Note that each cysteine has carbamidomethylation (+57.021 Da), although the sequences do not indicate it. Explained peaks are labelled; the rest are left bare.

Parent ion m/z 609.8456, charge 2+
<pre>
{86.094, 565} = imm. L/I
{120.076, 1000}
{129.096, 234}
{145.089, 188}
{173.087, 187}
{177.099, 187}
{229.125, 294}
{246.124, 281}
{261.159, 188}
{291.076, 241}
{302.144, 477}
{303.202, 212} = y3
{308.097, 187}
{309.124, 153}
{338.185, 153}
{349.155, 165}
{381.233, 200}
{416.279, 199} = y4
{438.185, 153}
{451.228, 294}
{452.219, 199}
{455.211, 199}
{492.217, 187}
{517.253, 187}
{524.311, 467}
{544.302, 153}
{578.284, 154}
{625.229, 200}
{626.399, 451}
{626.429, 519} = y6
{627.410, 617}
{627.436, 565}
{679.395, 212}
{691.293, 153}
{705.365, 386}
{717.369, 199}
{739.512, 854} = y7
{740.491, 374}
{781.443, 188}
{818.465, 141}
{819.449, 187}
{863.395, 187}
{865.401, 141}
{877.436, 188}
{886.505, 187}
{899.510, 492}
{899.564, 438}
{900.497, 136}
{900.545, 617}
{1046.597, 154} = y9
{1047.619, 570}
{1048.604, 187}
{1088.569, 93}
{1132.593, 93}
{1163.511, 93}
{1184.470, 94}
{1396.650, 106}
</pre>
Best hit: ATFCLPILGVK (99%)
Molecular formula: C57H95N13O14S
Calculated mass: 1217.6842 Da
Precursor error: -6.2 ppm
Share of listed intensity explained: 16%
Cleavages seen: 5 of 10
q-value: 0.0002
Protein: Ribosome biogenesis protein NSA2 homolog (NSA2, O95478)
Residues: 190-200
Taxon: Homo sapiens
Order not shown by the fragments: A1-T2, F3-C4, P6-I7, G9-K11

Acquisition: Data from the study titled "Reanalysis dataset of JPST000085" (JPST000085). The sample was prepared from Homo sapiens. Experimental condition: strain: 585A1 induced pluripotent stem cell line; material: cells. Digestion was done with trypsin. MS/MS acquired on TripleTOF 5600.